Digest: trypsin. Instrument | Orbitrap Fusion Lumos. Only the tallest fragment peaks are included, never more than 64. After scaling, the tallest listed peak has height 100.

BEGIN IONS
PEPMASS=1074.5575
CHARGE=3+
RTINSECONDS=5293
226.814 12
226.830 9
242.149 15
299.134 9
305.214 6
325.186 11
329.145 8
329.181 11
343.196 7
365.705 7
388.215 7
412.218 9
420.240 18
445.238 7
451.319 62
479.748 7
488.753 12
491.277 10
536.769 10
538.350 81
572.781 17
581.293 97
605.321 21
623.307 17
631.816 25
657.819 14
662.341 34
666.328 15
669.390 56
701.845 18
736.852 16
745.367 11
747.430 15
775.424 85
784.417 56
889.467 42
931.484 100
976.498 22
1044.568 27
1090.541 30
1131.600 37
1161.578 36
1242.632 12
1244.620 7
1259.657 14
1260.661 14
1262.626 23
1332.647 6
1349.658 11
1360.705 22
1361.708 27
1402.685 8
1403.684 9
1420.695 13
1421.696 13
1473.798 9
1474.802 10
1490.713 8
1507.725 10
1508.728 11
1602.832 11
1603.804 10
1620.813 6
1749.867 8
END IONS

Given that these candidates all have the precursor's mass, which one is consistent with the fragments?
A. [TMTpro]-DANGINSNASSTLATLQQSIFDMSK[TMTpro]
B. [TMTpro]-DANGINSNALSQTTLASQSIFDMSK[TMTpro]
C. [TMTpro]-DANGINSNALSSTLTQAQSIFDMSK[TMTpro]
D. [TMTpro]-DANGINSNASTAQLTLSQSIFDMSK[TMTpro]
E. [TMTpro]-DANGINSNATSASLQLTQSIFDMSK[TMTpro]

E, that is, [TMTpro]-DANGINSNATSASLQLTQSIFDMSK[TMTpro]. Ion matches (b and y): 18 for A, 18 for B, 18 for C, 19 for D and 24 for E.

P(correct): 99%
Peak labels: 242.149 int LQ, 305.214 tag ion, 325.186 int QLT-H2O, 329.181 int SLQ, 343.196 int QLT, 420.240 b1+, 451.319 y1+, 491.277 b2+, 538.350 y2+, 605.321 b3+, 662.341 b4+, 669.390 y3+, 747.430 a5+, 775.424 b5+, 784.417 y4+, 889.467 b6+, 931.484 y5+, 976.498 b7+, 1044.568 y6+, 1090.541 b8+, 1131.600 y7+, 1161.578 b9+, 1242.632 y8-NH3+, 1244.620 b10-H2O+, 1259.657 y8+, 1260.661 y8+ 13C, 1262.626 b10+, 1349.658 b11+, 1360.705 y9+, 1361.708 y9+ 13C, 1402.685 b12-H2O+, 1403.684 b12-H2O+ 13C, 1420.695 b12+, 1421.696 b12+ 13C, 1473.798 y10+, 1474.802 y10+ 13C, 1507.725 b13+, 1508.728 b13+ 13C, 1620.813 b14+